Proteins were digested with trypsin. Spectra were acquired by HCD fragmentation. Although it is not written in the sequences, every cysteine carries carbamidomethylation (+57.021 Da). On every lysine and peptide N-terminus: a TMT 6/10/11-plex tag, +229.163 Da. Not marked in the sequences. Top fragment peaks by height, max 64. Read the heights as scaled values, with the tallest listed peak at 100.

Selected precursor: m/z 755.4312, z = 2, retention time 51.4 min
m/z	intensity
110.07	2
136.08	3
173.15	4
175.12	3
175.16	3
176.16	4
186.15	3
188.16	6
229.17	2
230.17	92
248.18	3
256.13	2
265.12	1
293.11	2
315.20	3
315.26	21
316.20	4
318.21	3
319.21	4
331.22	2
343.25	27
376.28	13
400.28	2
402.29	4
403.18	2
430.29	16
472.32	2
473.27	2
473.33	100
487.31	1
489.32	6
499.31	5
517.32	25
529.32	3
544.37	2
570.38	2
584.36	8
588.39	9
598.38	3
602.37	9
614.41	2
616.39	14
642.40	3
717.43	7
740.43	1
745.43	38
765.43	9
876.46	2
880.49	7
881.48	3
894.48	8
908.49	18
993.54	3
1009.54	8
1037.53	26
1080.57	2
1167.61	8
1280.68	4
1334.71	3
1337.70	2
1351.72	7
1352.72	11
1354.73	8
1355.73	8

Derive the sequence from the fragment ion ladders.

The 2+ precursor ion, m/z 755.4312, has neutral mass 1508.848 Da.

y series, read from the C-terminus, starting from water plus a proton (19.018):
y1 376.28: +357.26 = K(+229.16)
y2 473.33: +97.05 = P
y3 602.37: +129.04 = E
y4 765.43: +163.06 = Y
y5 894.48: +129.05 = E
y6 993.54: +99.06 = V
y7 1080.57: +87.03 = S
y8 1167.61: +87.04 = S
The gap from the last y ion to the whole peptide (MH+) is 342.25, which corresponds to L/I with the terminal +229.16

The b ions, taken from the N-terminus, build up from a proton (1.007):
b1 343.25: +342.24 = L/I with the terminal +229.16
b2 430.29: +87.04 = S
b3 517.32: +87.03 = S
b4 616.39: +99.07 = V
b5 745.43: +129.04 = E
b6 908.49: +163.06 = Y
b7 1037.53: +129.04 = E
MH+ - H2O - last b ion: 454.31 = maybe K(+229.16) + P; order not shown

Match: LSSVEYEPK, calculated mass 1508.849 Da. These steps cannot tell L from I.

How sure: 99%
Assigned peaks:
- 376.28: y1
- 473.33: y2
- 602.37: y3
- 765.43: y4
- 894.48: y5
- 993.54: y6
- 1080.57: y7
- 1167.61: y8
- 343.25: b1
- 430.29: b2
- 517.32: b3
- 616.39: b4
- 745.43: b5
- 908.49: b6
- 1037.53: b7
- 584.36: y3-H2O
- 876.46: y5-H2O
- 499.31: b3-H2O
- 598.38: b4-H2O
- 315.26: a1
- 402.29: a2
- 489.32: a3
- 588.39: a4
- 717.43: a5
- 880.49: a6
- 1009.54: a7
- 265.12: internal EY-CO
- 293.11: internal EY
- 403.18: internal SSVE
- 136.08: immonium Y
- 230.17: tag ion